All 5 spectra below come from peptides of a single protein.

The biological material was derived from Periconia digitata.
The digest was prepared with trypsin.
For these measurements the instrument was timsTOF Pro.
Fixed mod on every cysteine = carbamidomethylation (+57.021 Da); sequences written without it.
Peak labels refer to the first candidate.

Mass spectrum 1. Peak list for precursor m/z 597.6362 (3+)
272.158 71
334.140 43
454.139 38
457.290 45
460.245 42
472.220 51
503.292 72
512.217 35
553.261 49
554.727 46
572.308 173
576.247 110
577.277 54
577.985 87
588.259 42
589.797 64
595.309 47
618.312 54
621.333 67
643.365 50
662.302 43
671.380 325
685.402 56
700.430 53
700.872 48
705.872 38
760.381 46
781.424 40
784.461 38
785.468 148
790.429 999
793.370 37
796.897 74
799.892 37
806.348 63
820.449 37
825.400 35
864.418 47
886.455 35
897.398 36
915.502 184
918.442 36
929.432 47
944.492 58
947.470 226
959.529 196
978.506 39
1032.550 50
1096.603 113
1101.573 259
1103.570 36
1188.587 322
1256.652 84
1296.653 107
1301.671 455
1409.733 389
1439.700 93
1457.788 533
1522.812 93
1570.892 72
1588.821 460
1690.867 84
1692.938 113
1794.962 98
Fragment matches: 334.14 [b3], 457.29 [y4], 472.22 [b5-H2O], 572.31 [y5], 671.38 [y6], 700.87 [y13++], 760.38 [b15++], 784.46 [y7], 799.89 [b16-H2O++], 915.50 [y8], 1101.57 [y10], 1188.59 [y11], 1301.67 [y12], 1457.79 [y14], 1588.82 [y15]
Likeliest peptide: TTMGVISGEMLVDGKPR
Certainty: 0.99
Other candidates: none

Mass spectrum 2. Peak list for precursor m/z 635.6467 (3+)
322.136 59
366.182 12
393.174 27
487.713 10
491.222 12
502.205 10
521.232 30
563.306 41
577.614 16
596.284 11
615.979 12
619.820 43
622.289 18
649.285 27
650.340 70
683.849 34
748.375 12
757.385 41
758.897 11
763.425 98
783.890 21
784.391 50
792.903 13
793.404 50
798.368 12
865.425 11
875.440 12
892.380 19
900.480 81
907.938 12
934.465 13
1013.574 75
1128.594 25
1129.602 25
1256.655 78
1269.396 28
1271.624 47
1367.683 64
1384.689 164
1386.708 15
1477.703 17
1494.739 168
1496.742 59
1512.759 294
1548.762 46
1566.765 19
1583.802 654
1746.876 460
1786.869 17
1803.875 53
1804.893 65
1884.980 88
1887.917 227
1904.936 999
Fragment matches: 322.14 [b3], 393.17 [b4], 491.22 [YAQQ internal], 521.23 [b5], 563.31 [y5], 619.82 [y11-H2O++], 649.29 [b6], 650.34 [y6], 683.85 [y12-H2O++], 748.38 [y13-NH3++], 763.43 [y7], 783.89 [y14-NH3++], 865.43 [y15-NH3++], 892.38 [b8], 900.48 [y8], 1013.57 [y9], 1128.59 [y10], 1129.60 [y10 isotope], 1256.66 [y11], 1367.68 [y12-NH3], 1384.69 [y12], 1494.74 [y13-H2O], 1512.76 [y13], 1566.77 [y14-NH3], 1583.80 [y14], 1746.88 [y15], 1786.87 [y16-NH3], 1803.88 [y16], 1804.89 [y16 isotope], 1904.94 [prec]
Likeliest peptide: TGYAQQQDLHLSTSTVR
Certainty: 0.99
Other candidates: none

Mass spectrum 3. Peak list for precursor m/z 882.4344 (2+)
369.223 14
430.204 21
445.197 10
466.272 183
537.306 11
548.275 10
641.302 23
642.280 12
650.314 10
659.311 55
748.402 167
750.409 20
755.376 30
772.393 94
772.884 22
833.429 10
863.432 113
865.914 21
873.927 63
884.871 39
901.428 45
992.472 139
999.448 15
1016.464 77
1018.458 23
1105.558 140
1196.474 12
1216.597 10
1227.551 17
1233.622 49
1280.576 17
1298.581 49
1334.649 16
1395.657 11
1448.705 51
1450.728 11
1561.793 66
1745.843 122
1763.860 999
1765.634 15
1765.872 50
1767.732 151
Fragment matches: 369.22 [y3], 430.20 [b4], 466.27 [y4], 537.31 [y5], 641.30 [b6-H2O], 642.28 [b6-NH3], 659.31 [b6], 748.40 [y7], 755.38 [b7-NH3], 772.39 [b7], 772.88 [y14-NH3++], 863.43 [y8], 873.93 [prec-NH3++], 901.43 [b8], 992.47 [y9], 999.45 [b9-NH3], 1016.46 [b9], 1105.56 [y10], 1216.60 [y11-NH3], 1227.55 [b11], 1233.62 [y11], 1280.58 [b12-H2O], 1298.58 [b12], 1334.65 [y12], 1395.66 [b13], 1448.71 [y13], 1561.79 [y14], 1763.86 [prec]
Likeliest peptide: AMLNTQLEDPNAPPPR
Certainty: 0.99
Other candidates: none

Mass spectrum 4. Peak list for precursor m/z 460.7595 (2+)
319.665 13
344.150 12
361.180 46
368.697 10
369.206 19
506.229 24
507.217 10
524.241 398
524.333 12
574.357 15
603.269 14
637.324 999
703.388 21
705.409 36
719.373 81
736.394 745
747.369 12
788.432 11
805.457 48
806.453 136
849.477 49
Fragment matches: 344.15 [y3-NH3], 361.18 [y3], 368.70 [y6++], 506.23 [y4-H2O], 507.22 [y4-NH3], 524.24 [y4], 637.32 [y5], 719.37 [y6-NH3], 736.39 [y6], 849.48 [y7]
Likeliest peptide: ALVLYEGR
Certainty: 0.99
Other candidates: none

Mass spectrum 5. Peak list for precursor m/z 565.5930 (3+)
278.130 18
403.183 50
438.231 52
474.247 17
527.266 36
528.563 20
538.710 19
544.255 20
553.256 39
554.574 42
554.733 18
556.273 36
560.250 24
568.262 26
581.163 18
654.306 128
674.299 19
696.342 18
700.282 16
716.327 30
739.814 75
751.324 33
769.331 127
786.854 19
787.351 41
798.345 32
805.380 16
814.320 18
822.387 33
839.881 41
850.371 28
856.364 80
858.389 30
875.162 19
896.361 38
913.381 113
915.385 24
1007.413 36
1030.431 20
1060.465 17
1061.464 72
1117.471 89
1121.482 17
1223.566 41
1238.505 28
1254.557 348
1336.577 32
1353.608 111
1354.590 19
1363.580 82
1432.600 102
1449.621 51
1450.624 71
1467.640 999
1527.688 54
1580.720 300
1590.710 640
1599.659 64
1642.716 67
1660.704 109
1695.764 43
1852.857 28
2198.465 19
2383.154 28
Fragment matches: 438.23 [y3], 553.26 [y4], 654.31 [y5], 751.32 [y6-H2O], 769.33 [y6], 822.39 [b8-NH3], 856.36 [y7], 896.36 [y8-NH3], 913.38 [y8], 1117.47 [y10], 1336.58 [y12-NH3], 1353.61 [y12], 1449.62 [y13-H2O], 1450.62 [y13-NH3], 1467.64 [y13], 1580.72 [y14]
Likeliest peptide: NLNVHGFGSDTDYQK
Certainty: 0.99
Other candidates: none

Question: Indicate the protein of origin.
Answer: ABC transporter domain-containing protein (PDIGIT_LOCUS3732, A0A9W4U8C4).